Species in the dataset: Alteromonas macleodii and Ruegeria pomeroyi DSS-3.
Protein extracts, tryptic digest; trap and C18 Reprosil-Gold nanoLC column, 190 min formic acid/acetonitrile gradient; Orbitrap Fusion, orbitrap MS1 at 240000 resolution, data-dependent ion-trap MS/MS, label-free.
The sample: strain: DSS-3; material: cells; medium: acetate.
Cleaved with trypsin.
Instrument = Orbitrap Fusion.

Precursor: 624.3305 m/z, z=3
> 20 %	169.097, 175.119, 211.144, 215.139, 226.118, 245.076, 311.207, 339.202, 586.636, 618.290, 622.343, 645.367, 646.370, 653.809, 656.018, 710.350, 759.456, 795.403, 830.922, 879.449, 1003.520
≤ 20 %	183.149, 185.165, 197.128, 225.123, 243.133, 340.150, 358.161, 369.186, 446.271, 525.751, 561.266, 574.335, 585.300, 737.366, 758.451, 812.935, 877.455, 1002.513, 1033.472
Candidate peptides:
* IPAGILANAPTDDQYRR (confident)
Modifications: none
Elemental formula: C81H131N25O26
Calculated mass: 1869.9697 Da
Precursor error: -0.0 ppm
Explained intensity: 65%
Bond coverage: 12 of 16
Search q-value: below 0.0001
Protein match: Replication protein, putative (SPOA0303, Q5LKS6)
Protein positions: 156-172
Taxon: Ruegeria pomeroyi
Order not shown by the fragments: P10-D12, Q14-R16
What each peak is:
175.119	y1 +R
622.343	y4 +QYR
737.366	y5 +D
369.186	y5²⁺
525.751	y8²⁺ +PTD
561.266	y9²⁺ +A
618.290	y10²⁺ +N
653.809	y11²⁺ +A
710.350	y12²⁺ +L
795.403	y14²⁺ +GI
830.922	y15²⁺ +A
879.449	y16²⁺ +P
586.636	y16³⁺
211.144	b2 +IP
339.202	b4 +AG
1033.472	y8-NH3
183.149	a2
311.207	a4
169.097	PA internal
226.118	PAG internal
Looks chimeric with: ELDELAQTVAR [z=2] - b2 243.133, b3 358.161, y4 446.271, y6 645.367, y7 758.451, y9 1002.513